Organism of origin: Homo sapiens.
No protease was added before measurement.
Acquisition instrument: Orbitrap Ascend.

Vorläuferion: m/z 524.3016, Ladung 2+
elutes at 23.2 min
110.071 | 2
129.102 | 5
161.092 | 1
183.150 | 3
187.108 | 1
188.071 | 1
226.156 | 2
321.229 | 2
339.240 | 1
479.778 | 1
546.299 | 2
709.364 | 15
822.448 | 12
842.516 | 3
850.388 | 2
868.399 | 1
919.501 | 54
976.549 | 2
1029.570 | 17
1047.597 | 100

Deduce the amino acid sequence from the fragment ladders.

For the precursor at m/z 524.3016 in charge state 2+, the neutral mass is 1046.589 Da.

y ladder (C-terminus first), start = water + proton (19.018):
y2 161.092: +142.074 = maybe A + A
y ion 546.299: +385.207 = a gap (residues unknown)
y ion 709.364: +163.065 = Y
y ion 822.448: +113.084 = L/I
y ion 919.501: +97.053 = P
Step from the last y ion to MH+: 128.09 = K

The b ladder begins at 1.007 (a proton) and is read from the N-terminus:
b2 226.156: +225.149 = a gap, perhaps K + P
b3 339.240: +113.084 = L/I

These singly charged ions give only part of the sequence: KPLY<385.207><142.074>. Mass does not tell L from I, so L stands for either.

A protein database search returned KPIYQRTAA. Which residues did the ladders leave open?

- QRT: calculated 385.207, observed 385.207
- AA: calculated 142.074, observed 142.074
The whole peptide comes to 1046.587 Da, against 1046.589 measured.

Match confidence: 99%
Fragment annotation: 161.092 y2; 226.156 b2; 321.229 b3-H2O; 339.240 b3; 479.778 b8²⁺; 546.299 y5; 709.364 y6; 822.448 y7; 919.501 y8; 1047.597 prec